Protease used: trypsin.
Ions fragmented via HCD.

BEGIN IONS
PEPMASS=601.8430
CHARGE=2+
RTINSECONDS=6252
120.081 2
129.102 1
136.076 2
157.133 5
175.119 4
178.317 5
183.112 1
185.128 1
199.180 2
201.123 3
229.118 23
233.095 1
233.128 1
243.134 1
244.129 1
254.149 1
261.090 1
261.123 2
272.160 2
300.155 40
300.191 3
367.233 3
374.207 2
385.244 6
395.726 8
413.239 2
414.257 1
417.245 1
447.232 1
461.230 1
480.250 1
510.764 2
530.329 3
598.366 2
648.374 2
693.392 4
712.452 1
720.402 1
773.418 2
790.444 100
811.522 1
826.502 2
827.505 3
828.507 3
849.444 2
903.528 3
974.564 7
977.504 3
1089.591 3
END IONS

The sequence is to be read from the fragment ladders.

The precursor at m/z 601.8430 with charge 2+ has a neutral mass of 1201.671 Da.

For the y series, read from the C-terminus and start from water plus a proton (19.018):
y1 175.119: +156.101 = R
y3 417.245: +242.126 = possibly E + L/I, or K + N (order not shown)
y4 530.329: +113.084 = L/I
y5 693.392: +163.063 = Y
y6 790.444: +97.052 = P
y7 903.528: +113.084 = L/I
y8 974.564: +71.036 = A
y9 1089.591: +115.027 = D
Going from the last y ion to the whole peptide (MH+): 113.09 = L/I

b ladder as read from the N-terminus, with a proton (1.007) as the base:
b2 229.118: +228.111 = possibly D + L/I, or E + V, or M + P (order not shown)
b3 300.155: +71.037 = A
b4 413.239: +113.084 = L/I

What the steps support is LDALPYL[242.126 Da]R; they leave the rest open. L stands for leucine or isoleucine, which have the same mass.

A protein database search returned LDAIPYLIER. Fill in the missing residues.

242.126 = IE (calculated 242.127)
Peptide mass: 1201.671 Da (calculated).

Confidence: 99%
Peak assignments: 136.076: immonium Y | 157.133: int. AI-28 | 175.119: y1 | 185.128: int. AI | 201.123: a2 | 229.118: b2 | 233.128: int. PY-28 | 243.134: int. IE | 261.123: int. PY | 272.160: a3 | 300.155: b3 | 374.207: int. IPY | 385.244: a4 | 395.726: y6^2 | 413.239: b4 | 417.245: y3 | 530.329: y4 | 693.392: y5 | 773.418: y6-17 | 790.444: y6 | 903.528: y7 | 974.564: y8 | 1089.591: y9